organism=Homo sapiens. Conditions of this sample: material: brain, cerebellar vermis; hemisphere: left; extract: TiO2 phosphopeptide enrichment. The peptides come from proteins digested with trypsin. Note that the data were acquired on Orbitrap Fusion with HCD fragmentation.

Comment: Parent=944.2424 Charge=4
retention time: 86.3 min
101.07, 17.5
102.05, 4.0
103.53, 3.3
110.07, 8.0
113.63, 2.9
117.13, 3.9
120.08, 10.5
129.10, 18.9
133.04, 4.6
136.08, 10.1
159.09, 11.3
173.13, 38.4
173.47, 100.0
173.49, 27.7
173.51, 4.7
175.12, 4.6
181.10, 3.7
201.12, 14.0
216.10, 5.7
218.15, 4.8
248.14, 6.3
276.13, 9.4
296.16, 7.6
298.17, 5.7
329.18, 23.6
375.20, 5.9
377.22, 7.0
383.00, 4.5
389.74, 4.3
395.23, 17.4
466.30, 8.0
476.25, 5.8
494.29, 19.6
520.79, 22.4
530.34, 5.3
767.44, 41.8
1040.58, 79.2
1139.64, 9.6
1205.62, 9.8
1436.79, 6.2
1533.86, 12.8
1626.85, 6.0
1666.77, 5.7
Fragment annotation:
ion	m/z
y10+	1040.58
y15++	767.44
a2+	173.13
b3+	329.18
y10++	520.79
int. PPTVV	494.29
Q immonium	101.07
int. PPTV	395.23
b2+	201.12
y15+	1533.86
W immonium	159.09
F immonium	120.08
Y immonium	136.08
y11+	1139.64
int. QF	276.13
int. PPT	296.16
int. QF-CO	248.14
int. QFV	375.20
b4+	476.25
int. PTV	298.17
y4+	530.34
C(cam) immonium	133.04
y1+	175.12
Shortlist:
- SIQFVDWC(+57.02)PTGFKVGINYQPPTVVPGGDLAKVQR: 60%